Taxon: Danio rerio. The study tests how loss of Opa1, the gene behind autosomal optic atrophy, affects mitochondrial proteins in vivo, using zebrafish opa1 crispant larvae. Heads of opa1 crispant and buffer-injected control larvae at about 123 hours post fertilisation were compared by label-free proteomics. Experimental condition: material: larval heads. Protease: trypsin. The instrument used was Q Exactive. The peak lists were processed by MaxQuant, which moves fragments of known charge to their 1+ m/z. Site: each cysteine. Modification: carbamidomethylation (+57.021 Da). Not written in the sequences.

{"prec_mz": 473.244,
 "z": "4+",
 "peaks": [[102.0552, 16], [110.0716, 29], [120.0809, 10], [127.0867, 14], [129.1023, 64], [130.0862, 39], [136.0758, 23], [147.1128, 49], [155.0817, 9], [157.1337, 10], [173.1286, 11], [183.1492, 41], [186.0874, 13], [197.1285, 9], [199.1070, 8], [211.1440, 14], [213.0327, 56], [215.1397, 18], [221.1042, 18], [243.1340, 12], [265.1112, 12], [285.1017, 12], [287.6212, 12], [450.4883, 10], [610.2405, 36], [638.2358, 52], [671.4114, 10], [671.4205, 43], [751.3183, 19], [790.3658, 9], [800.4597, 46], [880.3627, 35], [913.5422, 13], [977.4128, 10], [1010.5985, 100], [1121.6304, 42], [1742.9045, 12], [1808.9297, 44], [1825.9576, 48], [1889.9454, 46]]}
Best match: M(ox)HESHLEPIEARPLSK
Probability: 99%
Bonds covered: 9 of 15 | Protein match: Amino acid transporter (slc1a2b, A0A8N7UZX7) | Taxon: Danio rerio
Peak annotations:
102.06  imm. E
110.07  imm. H
129.10  y1-H2O
130.09  y1-NH3
147.11  y1
183.15  internal PI-CO
211.14  internal PI
215.14  internal LE-CO
221.10  b2-CH4SO
243.13  internal LE
285.10  b2
610.24  a5
638.24  b5
671.42  y6
751.32  b6
800.46  y7
880.36  b7
913.54  y8
977.41  b8
1010.60  y9
1121.63  y10-H2O
1742.90  y15
1889.95  precursor